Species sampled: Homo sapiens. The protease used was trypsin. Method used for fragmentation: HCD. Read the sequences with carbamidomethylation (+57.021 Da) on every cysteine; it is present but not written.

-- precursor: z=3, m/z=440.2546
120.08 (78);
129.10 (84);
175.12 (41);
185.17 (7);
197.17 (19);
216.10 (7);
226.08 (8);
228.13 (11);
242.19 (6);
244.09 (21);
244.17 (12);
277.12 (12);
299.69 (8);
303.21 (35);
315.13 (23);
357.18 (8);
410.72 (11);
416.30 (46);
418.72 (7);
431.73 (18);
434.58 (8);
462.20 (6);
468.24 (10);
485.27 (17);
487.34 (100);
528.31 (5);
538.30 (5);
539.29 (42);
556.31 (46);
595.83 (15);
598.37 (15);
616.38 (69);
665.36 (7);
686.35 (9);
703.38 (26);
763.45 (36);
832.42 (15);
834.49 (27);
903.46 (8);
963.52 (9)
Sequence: KINEAFEALKR (confident, 99%)
Mods: none
Intensity explained: 84%
Organism: Homo sapiens
Fragment matches: 120.08: immonium F | 175.12: y1 | 216.10: internal NE-CO | 226.08: internal NE-H2O | 228.13: internal IN | 242.19: b2 | 244.09: internal NE | 244.17: y4++ | 277.12: internal FE | 299.69: y5-H2O++ | 303.21: y2 | 315.13: internal NEA | 357.18: internal INE | 416.30: y3 | 434.58: p-NH3+++ | 462.20: internal NEAF | 468.24: b4-NH3 | 485.27: b4 | 487.34: y4 | 528.31: a5 | 538.30: b5-H2O | 539.29: y9++ | 556.31: b5 | 595.83: y10++ | 598.37: y5-H2O | 616.38: y5 | 686.35: b6-NH3 | 703.38: b6 | 763.45: y6 | 832.42: b7 | 834.49: y7 | 903.46: b8 | 963.52: y8